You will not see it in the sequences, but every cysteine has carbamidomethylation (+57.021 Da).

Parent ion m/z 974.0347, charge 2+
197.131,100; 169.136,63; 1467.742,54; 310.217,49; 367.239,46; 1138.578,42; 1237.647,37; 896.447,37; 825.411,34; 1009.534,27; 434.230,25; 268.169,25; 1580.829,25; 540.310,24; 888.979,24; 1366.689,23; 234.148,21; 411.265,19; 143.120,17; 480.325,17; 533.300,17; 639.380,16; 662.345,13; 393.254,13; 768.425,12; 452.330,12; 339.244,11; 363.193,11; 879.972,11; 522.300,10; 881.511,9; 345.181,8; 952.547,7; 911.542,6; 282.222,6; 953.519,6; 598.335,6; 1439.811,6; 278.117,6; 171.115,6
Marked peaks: 234.148 = y2 +SK, 363.193 = y3 +E, 434.230 = y4 +A, 533.300 = y5 +V, 662.345 = y6 +E, 825.411 = y7 +Y, 896.447 = y8 +A, 1009.534 = y9 +L, 1138.578 = y10 +E, 1237.647 = y11 +V, 1366.689 = y12 +E, 1467.742 = y13 +T, 1580.829 = y14 +I, 888.979 = y16++ +PV, 171.115 = b2 +GI, 268.169 = b3 +P, 367.239 = b4 +V, 480.325 = b5 +I, 345.181 = y3-H2O, 879.972 = y16-H2O++, 143.120 = a2, 339.244 = a4, 452.330 = a5, 169.136 = internal PV-CO, 197.131 = internal PV, 310.217 = internal IPV, 411.265 = internal PVIT, 540.310 = internal PVITE, 639.380 = internal PVITEV
Putative peptide: GIPVITEVELAYEVAESK
Confidence: 99%
Other possibilities: none
Chemical formula: C88H143N19O30
Error: +15.4 ppm
Intensity explained: 90%
Bond coverage: 15 of 17
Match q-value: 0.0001
Protein match: UDP-N-acetylmuramoylalanine--D-glutamate ligase (murD, A0AAW8REG1)

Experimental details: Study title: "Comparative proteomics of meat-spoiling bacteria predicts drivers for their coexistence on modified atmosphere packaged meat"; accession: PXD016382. enzyme=trypsin. Precursors were fragmented using HCD; instrument: Q Exactive HF-X.